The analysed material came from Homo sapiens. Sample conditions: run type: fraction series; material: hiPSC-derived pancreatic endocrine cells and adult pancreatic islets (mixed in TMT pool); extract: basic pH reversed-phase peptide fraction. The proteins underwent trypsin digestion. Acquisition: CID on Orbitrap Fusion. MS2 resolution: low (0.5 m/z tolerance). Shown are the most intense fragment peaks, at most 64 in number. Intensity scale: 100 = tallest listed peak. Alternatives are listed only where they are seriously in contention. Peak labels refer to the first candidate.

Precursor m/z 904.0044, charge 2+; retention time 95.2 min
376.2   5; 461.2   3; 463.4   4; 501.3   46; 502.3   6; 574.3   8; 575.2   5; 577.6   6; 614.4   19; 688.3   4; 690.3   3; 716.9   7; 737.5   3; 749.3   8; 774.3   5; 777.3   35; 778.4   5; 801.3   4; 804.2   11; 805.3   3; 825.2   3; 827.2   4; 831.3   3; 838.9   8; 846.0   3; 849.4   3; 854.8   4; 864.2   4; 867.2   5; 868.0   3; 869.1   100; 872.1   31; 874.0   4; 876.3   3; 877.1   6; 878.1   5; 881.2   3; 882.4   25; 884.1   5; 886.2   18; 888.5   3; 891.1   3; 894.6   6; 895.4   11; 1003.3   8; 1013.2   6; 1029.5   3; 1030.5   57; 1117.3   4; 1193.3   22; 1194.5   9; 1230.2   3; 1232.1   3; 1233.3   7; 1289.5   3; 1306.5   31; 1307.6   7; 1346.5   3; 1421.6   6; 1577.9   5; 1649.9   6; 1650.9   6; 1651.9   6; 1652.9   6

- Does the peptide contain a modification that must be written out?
  Yes. To be listed: a TMT 6/10/11-plex tag on the N-terminus and a TMT 6/10/11-plex tag on K12.

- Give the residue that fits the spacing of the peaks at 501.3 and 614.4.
  The difference is 113.1, which corresponds to leucine or isoleucine (L/I), residue mass 113.1.

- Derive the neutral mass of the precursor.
  Applying (m/z − 1.00728) × 2 yields 1805.994 Da.

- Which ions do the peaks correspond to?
  y1	376.2
b3	501.3
b3 M+1	502.3
b4	614.4
y4	690.3
a5	749.3
b5	777.3
b5 M+1	778.4
y5	804.2
y5 M+1	805.3
b7	1003.3
y7	1030.5
b8	1117.3
y8	1193.3
y8 M+1	1194.5
y9	1306.5
y9 M+1	1307.6
y10	1421.6

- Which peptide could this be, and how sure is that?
  * [+229.1629]-GVDIYPENLNSK[+229.1629] - 99%

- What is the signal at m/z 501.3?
  The peak at m/z 501.3 comes from b3, that is, the first 3 residues (GVD), charge 1+.

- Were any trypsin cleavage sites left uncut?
  Zero.

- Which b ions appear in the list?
  b3, b4, b5, b7 and b8.